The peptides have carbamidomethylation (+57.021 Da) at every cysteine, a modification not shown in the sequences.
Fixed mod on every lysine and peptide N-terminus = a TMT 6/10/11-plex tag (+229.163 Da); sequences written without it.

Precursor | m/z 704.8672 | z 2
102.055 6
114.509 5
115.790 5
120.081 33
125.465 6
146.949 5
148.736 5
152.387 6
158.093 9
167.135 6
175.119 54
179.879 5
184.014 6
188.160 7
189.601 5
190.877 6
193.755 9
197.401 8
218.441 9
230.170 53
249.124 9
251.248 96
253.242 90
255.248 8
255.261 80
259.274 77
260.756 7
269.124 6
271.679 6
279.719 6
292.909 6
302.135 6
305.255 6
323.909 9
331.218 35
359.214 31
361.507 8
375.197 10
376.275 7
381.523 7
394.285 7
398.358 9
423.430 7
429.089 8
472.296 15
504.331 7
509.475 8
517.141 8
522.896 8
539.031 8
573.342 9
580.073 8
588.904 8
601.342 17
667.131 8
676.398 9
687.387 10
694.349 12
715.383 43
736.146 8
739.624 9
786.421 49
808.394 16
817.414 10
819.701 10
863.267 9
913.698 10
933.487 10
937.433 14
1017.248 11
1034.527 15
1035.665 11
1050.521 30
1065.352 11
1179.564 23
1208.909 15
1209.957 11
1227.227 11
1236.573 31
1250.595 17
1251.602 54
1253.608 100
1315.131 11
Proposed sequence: EIENAFTAER
Confidence: 99%
Competing matches: none found
Modifications: only the fixed ones; Calculated mass: 1407.7197 Da; Precursor mass error: +0.1 ppm; Intensity explained: 33%; Cleavages seen: 8 of 9; Protein's organism: Mytilus galloprovincialis; Stretches of unproven order: A8-E9
Interpreted peaks: Imm-E (102.06); Imm-F (120.08); y1-NH3+ (158.09); y1+ (175.12); whole tag (230.17); internal TAE (302.14); a1+ (331.22); b1+ (359.21); y3+ (375.20); b2+ (472.30); a3+ (573.34); b3+ (601.34); a4+ (687.39); y6+ (694.35); b4+ (715.38); b5+ (786.42); y7+ (808.39); b6+ (933.49); y8+ (937.43); b7+ (1034.53); y9+ (1050.52)

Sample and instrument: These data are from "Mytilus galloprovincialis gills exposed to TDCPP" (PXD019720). Taxonomy: Mytilus galloprovincialis. Sample conditions: run type: fraction series; material: gills; mixed conditions: control, solvent control (acetone) and TDCPP 10 µg/L at 7 and 28 days; extract: high pH reversed-phase peptide fraction; fraction: fraction 1. The peptides result from digestion with trypsin. Acquisition was done on LTQ Orbitrap Elite.